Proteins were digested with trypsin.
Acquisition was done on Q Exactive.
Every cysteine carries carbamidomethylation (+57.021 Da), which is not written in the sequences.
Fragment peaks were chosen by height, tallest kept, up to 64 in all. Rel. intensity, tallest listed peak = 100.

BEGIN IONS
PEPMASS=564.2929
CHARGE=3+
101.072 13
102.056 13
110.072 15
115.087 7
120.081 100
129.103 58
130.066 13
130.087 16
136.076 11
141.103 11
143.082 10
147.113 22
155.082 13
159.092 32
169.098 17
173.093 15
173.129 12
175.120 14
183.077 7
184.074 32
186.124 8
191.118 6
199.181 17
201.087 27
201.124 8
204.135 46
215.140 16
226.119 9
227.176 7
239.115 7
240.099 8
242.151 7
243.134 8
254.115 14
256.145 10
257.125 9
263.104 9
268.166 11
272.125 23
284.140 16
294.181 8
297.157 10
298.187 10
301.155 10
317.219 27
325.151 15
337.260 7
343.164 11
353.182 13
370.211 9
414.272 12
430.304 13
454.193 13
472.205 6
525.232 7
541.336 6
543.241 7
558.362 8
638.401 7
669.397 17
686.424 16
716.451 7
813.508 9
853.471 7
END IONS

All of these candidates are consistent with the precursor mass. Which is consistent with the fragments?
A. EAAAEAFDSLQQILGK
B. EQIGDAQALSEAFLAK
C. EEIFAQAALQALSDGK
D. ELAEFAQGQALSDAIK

A

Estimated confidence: 0.99
What each peak is: 120.081 (Imm-F), 129.103 (y1-H2O), 204.135 (y2), 317.219 (y3), 201.087 (b2), 272.125 (b3), 147.113 (y1), 669.397 (y6-NH3), 199.181 (int(IL-CO)), 686.424 (y6), 130.087 (y1-NH3), 173.093 (a2), 325.151 (b4-H2O), 254.115 (b3-H2O), 102.056 (a1), 101.072 (Imm-Q), 430.304 (y4), 454.193 (b5-H2O), 173.129 (int(SL-CO)), 343.164 (b4), 143.082 (int(AA)), 263.104 (int(FD)), 370.211 (int(LQQ)), 257.125 (int(QQ)), 186.124 (y2-H2O), 558.362 (y5), 201.124 (int(SL)), 525.232 (b6-H2O), 115.087 (int(AA-CO)), 543.241 (b6), 242.151 (int(LQ)), 227.176 (int(IL)), 183.077 (b2-H2O), 541.336 (y5-NH3), 472.205 (b5)